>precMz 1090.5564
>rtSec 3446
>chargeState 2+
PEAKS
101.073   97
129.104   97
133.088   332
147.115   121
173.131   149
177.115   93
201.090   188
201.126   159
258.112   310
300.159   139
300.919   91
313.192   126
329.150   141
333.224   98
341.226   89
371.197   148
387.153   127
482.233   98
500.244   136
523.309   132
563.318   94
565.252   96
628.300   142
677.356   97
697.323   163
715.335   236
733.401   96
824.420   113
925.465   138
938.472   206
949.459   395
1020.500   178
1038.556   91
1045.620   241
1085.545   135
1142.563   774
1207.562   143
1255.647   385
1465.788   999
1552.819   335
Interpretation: IGEAEQSPILGFNFNTESVK - 90%
Elemental formula: C97H150N24O33 | Calculated monoisotopic mass: 2179.0797 Da | Mass error: +8.5 ppm | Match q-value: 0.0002 | Organism: Carnobacterium maltaromaticum | Neutral mass: 2179.098 Da | Stretches of unproven order: I1-E3, P8-I9, N15-V19
Assignments:
mz,ion
101.07,immonium Q
129.10,y1-18
147.12,y1
201.09,int. EA
258.11,int. EQ
300.16,b3
329.15,int. AEQ
371.20,b4
482.23,b5-18
500.24,b5
628.30,b6
677.36,y6
697.32,b7-18
715.34,b7
733.40,y13^2
824.42,y7
938.47,y8
1038.56,b10
1085.55,y9
1142.56,y10
1255.65,y11
1465.79,y13
1552.82,y14

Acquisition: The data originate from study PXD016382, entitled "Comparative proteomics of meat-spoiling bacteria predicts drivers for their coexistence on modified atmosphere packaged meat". Conditions of this sample: material: bacterial cells; medium: meat simulation medium; time: exponential growth phase. The peptides come from proteins digested with trypsin. The mass spectrometer used was Q Exactive HF-X, with HCD as the fragmentation method.